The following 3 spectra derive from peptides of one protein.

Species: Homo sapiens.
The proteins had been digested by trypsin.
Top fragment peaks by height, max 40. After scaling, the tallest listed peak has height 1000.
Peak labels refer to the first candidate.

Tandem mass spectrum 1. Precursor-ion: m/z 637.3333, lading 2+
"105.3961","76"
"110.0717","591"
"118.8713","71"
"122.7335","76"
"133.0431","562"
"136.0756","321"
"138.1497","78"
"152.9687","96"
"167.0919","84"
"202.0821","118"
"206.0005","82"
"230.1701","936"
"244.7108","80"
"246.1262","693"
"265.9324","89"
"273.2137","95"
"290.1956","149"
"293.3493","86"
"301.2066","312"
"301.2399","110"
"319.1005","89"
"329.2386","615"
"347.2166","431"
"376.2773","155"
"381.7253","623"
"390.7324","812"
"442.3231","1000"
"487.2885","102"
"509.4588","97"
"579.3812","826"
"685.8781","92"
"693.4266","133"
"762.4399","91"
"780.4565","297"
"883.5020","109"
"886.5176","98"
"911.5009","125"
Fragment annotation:
m/z 329.2386: b1 +[TMT6plex]-V
m/z 442.3231: b2 +I
m/z 579.3812: b3 +H
m/z 693.4266: b4 +N
m/z 347.2166: b4^2
m/z 780.4565: b5 +S
m/z 390.7324: b5^2
m/z 911.5009: b6 +M
m/z 762.4399: b5-H2O
m/z 381.7253: b5-H2O^2
m/z 883.5020: a6
m/z 202.0821: internal-NS
m/z 110.0717: H immonium
m/z 133.0431: C(cam) immonium
m/z 230.1701: intact tag
Possible sequences:
1. [TMT6plex]-VIHNSMC[Carbamidomethyl]IA (confident, 98%)

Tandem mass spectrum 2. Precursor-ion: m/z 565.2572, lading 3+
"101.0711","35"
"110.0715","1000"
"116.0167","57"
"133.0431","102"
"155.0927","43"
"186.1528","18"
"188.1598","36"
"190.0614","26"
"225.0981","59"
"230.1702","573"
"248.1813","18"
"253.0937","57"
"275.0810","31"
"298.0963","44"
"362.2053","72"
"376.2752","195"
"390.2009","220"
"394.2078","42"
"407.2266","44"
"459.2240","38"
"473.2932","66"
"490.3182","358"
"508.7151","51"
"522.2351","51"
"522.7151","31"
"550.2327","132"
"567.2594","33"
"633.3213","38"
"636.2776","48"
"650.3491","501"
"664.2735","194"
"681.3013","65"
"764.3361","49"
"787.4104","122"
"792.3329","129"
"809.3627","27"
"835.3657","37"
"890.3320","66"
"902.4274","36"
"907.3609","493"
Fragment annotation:
m/z 376.2752: y1 +K[TMT6plex]
m/z 490.3182: y2 +N
m/z 650.3491: y3 +C[Carbamidomethyl]
m/z 787.4104: y4 +H
m/z 394.2078: y4^2
m/z 902.4274: y5 +D
m/z 390.2009: b1 +[TMT6plex]-C[Carbamidomethyl]
m/z 550.2327: b2 +C[Carbamidomethyl]
m/z 664.2735: b3 +N
m/z 792.3329: b4 +Q
m/z 907.3609: b5 +D
m/z 522.7151: b6^2 +H
m/z 473.2932: y2-NH3
m/z 633.3213: y3-NH3
m/z 890.3320: b5-NH3
m/z 362.2053: a1
m/z 522.2351: a2
m/z 636.2776: a3
m/z 764.3361: a4
m/z 225.0981: internal-DH-CO
m/z 253.0937: internal-DH
m/z 275.0810: internal-C[Carbamidomethyl]N
m/z 298.0963: internal-HC[Carbamidomethyl]
m/z 101.0711: Q immonium
m/z 110.0715: H immonium
m/z 133.0431: C(cam) immonium
m/z 230.1702: intact tag
Possible sequences:
1. [TMT6plex]-C[Carbamidomethyl]C[Carbamidomethyl]NQDHC[Carbamidomethyl]NK[TMT6plex] (confident, 99%)

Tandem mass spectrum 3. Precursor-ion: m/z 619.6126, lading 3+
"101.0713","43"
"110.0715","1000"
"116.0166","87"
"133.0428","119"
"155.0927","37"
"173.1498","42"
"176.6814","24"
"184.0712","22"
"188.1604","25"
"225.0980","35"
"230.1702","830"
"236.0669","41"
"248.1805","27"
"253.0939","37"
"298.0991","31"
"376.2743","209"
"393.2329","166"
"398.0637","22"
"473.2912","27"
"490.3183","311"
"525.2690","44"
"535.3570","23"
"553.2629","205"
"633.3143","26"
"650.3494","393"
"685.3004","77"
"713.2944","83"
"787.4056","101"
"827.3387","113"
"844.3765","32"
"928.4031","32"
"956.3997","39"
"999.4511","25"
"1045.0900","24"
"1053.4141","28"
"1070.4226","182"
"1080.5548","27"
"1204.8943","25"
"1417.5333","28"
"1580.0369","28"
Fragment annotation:
m/z 376.2743: y1 +K[TMT6plex]
m/z 490.3183: y2 +N
m/z 650.3494: y3 +C[Carbamidomethyl]
m/z 787.4056: y4 +H
m/z 393.2329: b1 +[TMT6plex]-Y
m/z 553.2629: b2 +C[Carbamidomethyl]
m/z 713.2944: b3 +C[Carbamidomethyl]
m/z 827.3387: b4 +N
m/z 1070.4226: b6 +QD
m/z 473.2912: y2-NH3
m/z 525.2690: a2
m/z 685.3004: a3
m/z 225.0980: internal-DH-CO
m/z 253.0939: internal-DH
m/z 298.0991: internal-HC[Carbamidomethyl]
m/z 101.0713: Q immonium
m/z 110.0715: H immonium
m/z 133.0428: C(cam) immonium
m/z 230.1702: intact tag
Possible sequences:
1. [TMT6plex]-YC[Carbamidomethyl]C[Carbamidomethyl]NQDHC[Carbamidomethyl]NK[TMT6plex] (confident, 99%)

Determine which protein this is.
TGF-beta receptor type-1 (TGFBR1, P36897).

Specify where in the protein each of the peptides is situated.
VIHNSMCIA (65-73), YCCNQDHCNK (99-108), CCNQDHCNK (100-108).

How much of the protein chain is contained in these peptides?
They account for 19 of the protein's 503 residues (4%).